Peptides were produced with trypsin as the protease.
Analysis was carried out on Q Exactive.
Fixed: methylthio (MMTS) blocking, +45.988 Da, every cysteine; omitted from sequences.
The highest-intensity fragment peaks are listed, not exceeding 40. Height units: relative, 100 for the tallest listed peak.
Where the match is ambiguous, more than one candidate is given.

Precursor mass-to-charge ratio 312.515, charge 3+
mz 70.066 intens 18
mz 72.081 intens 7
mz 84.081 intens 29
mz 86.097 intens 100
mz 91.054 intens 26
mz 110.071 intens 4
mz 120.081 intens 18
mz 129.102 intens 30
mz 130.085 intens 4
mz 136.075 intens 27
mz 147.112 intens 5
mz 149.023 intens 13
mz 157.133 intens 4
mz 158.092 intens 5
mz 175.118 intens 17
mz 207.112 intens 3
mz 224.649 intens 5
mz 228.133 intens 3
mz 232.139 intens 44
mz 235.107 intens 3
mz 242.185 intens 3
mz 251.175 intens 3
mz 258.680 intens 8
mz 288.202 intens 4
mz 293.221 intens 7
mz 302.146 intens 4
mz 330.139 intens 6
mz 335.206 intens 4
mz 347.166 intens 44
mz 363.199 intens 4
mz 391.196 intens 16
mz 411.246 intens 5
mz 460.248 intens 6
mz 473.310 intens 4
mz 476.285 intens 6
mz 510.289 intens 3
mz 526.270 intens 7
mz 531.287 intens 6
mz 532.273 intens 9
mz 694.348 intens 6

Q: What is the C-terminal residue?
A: Arginine [R].

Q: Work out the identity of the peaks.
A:
  84.081 imm(K-NH3)
  86.097 imm(L/I)
  136.075 imm(Y)
  158.092 y(1)-NH3
  175.118 y(1)
  207.112 int(YA-CO)
  232.139 y(2)
  235.107 int(YA)
  242.185 b(2)
  330.139 y(3)-NH3
  347.166 y(3)
  363.199 int(KYA)
  460.248 y(4)
  476.285 b(4)
  531.287 y(5)
  694.348 y(6)

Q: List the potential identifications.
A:
  LKYALN(+0.98)GR - very high

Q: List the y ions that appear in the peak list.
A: y1, y2, y3, y4, y5 and y6.